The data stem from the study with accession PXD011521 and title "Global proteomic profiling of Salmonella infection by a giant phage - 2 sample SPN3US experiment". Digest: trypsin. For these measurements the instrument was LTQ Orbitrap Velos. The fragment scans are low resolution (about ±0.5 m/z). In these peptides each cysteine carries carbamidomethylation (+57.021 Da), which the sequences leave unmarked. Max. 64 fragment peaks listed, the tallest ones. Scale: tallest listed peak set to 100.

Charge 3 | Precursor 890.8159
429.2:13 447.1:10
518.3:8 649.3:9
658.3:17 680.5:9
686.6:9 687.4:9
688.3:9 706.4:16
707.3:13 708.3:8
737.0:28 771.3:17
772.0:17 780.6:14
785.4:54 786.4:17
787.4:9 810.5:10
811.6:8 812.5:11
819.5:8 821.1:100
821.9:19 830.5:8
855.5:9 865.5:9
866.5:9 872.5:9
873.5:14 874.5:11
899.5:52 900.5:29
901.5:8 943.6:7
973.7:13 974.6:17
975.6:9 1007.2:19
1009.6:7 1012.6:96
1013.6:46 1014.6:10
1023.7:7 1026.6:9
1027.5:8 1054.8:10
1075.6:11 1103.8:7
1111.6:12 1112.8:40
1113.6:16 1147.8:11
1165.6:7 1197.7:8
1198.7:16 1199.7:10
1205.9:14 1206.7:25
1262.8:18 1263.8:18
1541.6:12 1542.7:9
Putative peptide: LFSVPNPGAAE(me)DFLSVINPESLVIK (speculative, 35%)
Measured neutral mass: 2669.426 Da
Assigned peaks: 429.2 b4-H2O, 447.1 b4, 658.3 b6, 680.5 b13++, 688.3 y6, 737.0 b14++, 771.3 b15-H2O++, 780.6 b15++, 785.4 y7, 786.4 y7 isotope, 812.5 b8, 821.1 b16-H2O++, 899.5 y8, 900.5 y8 isotope, 943.6 b18++, 1007.2 y19++, 1012.6 y9, 1013.6 y9 isotope, 1103.8 y21-H2O++, 1111.6 y10, 1112.8 y21++, 1147.8 b22-H2O++, 1198.7 y11, 1199.7 y11 isotope, 1262.8 b24++